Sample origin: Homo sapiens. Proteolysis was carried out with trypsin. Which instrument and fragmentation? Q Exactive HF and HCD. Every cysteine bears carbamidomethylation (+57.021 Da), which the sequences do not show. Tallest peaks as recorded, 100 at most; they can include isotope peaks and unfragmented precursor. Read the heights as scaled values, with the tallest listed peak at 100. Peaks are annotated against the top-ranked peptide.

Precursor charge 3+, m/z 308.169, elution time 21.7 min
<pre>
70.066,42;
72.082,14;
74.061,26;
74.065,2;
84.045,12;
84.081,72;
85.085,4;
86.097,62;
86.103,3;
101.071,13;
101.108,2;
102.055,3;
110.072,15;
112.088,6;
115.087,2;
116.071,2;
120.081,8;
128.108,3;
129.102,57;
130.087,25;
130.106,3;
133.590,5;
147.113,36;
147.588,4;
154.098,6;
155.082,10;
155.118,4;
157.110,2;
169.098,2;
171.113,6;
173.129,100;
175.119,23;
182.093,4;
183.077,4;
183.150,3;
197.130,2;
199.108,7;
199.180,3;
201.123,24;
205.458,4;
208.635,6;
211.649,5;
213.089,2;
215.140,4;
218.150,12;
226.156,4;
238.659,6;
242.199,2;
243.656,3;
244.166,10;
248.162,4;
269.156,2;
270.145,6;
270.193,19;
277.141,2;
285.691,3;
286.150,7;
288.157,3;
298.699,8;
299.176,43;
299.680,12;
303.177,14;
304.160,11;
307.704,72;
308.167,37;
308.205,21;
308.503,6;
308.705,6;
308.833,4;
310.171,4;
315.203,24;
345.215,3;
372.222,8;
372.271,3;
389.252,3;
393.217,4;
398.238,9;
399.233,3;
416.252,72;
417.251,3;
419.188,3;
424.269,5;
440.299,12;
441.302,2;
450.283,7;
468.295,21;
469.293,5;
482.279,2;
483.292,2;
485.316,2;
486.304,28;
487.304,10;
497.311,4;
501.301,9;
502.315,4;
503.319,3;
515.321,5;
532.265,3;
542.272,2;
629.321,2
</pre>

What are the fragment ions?
70.07: immonium P
84.05: immonium E-H2O
86.10: immonium L/I
102.06: immonium E
110.07: immonium H
112.09: immonium R-NH3
147.59: b2 2+
157.11: y1-H2O
175.12: y1
277.14: b2-NH3
286.15: y2-H2O
304.16: y2
308.17: parent 3+
308.50: parent 3+ M+1
310.17: b5 2+
393.22: y6 2+
419.19: y3
532.27: y4
629.32: y5

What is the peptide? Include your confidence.
HRPLDER (98%)

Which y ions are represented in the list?
y1, y2, y3, y4, y5 and y6.